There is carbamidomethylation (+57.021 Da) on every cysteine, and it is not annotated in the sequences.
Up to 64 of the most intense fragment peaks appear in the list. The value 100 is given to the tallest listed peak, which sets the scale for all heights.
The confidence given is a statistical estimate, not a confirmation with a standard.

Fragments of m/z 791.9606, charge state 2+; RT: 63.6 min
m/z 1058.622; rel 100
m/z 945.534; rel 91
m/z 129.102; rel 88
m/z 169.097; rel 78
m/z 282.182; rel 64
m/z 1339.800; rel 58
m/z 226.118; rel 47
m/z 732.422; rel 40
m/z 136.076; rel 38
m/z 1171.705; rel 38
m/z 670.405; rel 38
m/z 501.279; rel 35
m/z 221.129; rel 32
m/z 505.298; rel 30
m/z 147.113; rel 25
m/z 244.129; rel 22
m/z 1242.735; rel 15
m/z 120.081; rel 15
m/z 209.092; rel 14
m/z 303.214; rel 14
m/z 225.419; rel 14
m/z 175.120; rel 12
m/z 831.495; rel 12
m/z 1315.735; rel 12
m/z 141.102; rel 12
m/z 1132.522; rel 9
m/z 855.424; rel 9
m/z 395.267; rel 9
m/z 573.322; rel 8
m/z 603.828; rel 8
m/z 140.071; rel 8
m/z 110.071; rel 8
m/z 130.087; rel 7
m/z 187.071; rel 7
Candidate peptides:
1. DKPAIINVNIGTTVK	very strong, 99%
Mods: none | Theoretical neutral mass: 1581.9090 Da | Mass error: -1.5 ppm | Share of listed intensity explained: 76% | Bonds covered: 9 of 14 | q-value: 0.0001 | Protein: Serine decarboxylase (LOC101262912, A0A3Q7G675) | Residues: 240-254 | Taxon: Solanum lycopersicum | Order taken from the database: D1-K2, N9-I10, G11-V14
Ion assignments: y_1-H2O+ 129.102, y_1-NH3+ 130.087, int PA-CO 141.102, y_1+ 147.113, int PA 169.097, b_2-H2O+ 226.118, b_2+ 244.129, int PAI 282.182, int PAII 395.267, y_5+ 505.298, y_13++ 670.405, y_7+ 732.422, y_8+ 831.495, y_9+ 945.534, y_10+ 1058.622, y_11+ 1171.705, y_12+ 1242.735, y_13+ 1339.800

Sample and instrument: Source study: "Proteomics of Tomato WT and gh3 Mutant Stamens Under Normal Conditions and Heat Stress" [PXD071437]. The biological source of the sample is Solanum lycopersicum. The sample: strain: Micro-Tom; material: stamens from 10 mm floral buds. The protease here was trypsin. MS/MS acquired on Q Exactive.